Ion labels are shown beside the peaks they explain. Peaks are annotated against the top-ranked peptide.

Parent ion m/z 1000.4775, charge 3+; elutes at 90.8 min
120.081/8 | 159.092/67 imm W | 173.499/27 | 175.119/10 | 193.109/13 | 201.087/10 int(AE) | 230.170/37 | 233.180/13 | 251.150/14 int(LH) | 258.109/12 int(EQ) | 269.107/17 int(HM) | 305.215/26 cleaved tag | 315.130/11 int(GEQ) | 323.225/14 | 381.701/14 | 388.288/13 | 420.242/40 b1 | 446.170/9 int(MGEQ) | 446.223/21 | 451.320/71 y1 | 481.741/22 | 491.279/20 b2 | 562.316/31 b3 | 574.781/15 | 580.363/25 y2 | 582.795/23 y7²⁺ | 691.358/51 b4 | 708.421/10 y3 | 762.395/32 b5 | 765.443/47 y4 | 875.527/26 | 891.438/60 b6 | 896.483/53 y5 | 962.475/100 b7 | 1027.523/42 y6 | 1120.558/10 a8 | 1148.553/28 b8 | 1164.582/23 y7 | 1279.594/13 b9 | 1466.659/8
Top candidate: (+304.21)-DAAEAEAWMGEQELHMMGQEK(+304.21) (0.99)
Modifications: a TMTpro tag on the N-terminus and a TMTpro tag on K21
Calculated mass: 2998.4120 Da
Intensity explained: 78%
Bond coverage: 16 of 20
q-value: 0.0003
Species: Rattus norvegicus
Neutral mass: 2998.411 Da
Order not fixed by the main ion series: G10-L14

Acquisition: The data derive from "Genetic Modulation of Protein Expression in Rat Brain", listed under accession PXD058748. organism=Rattus norvegicus. Sample conditions: material: whole brain. The protease used was trypsin. Spectra from Orbitrap Fusion, fragmentation method HCD.